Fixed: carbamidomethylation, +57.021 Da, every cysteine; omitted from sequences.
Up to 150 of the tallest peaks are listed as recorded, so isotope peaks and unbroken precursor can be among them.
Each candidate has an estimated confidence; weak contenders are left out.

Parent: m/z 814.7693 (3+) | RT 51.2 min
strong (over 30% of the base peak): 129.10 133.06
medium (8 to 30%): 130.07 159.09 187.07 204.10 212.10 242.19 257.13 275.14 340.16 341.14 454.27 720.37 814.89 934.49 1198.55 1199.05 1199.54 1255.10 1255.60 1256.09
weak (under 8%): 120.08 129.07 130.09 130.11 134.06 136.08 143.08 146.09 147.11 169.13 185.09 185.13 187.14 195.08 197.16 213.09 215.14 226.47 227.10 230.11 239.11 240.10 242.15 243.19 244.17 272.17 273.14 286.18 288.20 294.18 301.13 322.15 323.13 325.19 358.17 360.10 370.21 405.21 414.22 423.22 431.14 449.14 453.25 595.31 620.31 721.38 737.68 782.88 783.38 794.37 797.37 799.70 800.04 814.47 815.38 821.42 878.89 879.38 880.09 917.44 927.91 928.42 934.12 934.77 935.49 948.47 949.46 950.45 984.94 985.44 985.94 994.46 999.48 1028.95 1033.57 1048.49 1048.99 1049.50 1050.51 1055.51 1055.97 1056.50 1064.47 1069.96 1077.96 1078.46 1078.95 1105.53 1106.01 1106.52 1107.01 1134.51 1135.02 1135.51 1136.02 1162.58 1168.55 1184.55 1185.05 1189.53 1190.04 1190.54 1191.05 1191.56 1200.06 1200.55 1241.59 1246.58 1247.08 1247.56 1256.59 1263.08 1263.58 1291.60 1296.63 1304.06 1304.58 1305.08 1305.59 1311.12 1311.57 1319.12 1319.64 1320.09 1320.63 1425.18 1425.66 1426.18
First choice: LQTAAQAAGDAGLAGLVITPGYDLR (confidence 90%)
Elemental formula: C107H176N30O35 | Calculated monoisotopic mass: 2441.2914 Da | Precursor mass error: -2.2 ppm | Share of listed intensity explained: 6% | Bonds covered: 6 of 24 | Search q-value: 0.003 | Observed mass: 2441.286 Da
Annotated peaks: Imm-Y 136.08, b2+ 242.15, y4-NH3++ 275.14, y2+ 288.20, b3-H2O+ 325.19, y6+ 720.37, y6+ 13C 721.38, y7+ 821.42, y9+ 1033.57, b12+ 1055.51, b12+ 13C 1056.50

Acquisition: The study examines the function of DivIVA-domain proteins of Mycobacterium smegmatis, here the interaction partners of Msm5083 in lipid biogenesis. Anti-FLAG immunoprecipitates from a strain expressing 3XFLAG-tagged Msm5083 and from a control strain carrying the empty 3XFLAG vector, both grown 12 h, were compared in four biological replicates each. Experimental condition: organism: Mycobacterium smegmatis; material: cell lysate immunoprecipitate; treatment: anti-FLAG pull-down; time: 12 h growth. The digesting enzyme was trypsin. MS2 spectra: HCD, acquired on orbitrap.